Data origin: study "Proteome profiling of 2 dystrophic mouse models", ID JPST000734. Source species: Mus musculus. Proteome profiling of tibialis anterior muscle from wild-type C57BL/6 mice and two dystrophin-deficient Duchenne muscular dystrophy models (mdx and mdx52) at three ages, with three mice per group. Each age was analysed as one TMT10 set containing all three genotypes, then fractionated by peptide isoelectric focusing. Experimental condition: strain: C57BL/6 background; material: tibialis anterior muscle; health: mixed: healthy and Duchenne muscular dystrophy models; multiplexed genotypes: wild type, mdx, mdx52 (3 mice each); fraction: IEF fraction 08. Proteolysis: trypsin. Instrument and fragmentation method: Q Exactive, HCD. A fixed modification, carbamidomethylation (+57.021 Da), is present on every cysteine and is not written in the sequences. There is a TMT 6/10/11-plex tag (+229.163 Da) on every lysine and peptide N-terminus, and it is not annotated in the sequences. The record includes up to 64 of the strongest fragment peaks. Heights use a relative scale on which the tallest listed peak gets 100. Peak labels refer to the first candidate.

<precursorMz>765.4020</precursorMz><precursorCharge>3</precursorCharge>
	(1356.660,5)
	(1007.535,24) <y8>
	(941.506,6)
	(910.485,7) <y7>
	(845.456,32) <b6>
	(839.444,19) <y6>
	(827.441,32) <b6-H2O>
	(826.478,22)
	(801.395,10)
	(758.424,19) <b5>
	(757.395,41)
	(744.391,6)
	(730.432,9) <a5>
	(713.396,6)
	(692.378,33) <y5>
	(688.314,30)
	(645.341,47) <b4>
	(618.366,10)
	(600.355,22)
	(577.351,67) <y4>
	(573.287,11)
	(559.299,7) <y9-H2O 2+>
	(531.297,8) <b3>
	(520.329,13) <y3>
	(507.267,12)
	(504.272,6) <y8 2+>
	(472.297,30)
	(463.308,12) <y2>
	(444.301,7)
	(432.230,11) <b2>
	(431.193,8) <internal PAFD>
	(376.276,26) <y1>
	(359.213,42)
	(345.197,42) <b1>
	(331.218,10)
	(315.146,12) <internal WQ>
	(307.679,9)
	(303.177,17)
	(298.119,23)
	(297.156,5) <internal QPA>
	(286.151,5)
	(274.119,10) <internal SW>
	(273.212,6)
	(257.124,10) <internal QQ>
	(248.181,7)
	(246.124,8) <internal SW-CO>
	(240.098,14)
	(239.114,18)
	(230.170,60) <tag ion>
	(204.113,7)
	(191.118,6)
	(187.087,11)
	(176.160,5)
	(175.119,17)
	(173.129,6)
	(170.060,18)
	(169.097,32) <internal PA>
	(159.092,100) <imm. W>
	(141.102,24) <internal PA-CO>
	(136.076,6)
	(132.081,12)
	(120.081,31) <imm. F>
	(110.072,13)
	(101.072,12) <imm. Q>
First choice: N[Deamidated]SVNLSWQQPAFDGGSK [high, 99%]
Modifications: deamidation on N1
Formula: C96[13C]8H158N24[15N]2O32
Monoisotopic mass: 2293.1745 Da
Share of listed intensity explained: 61%
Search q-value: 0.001
Species: Mus musculus
Stretches of unproven order: W7-Q9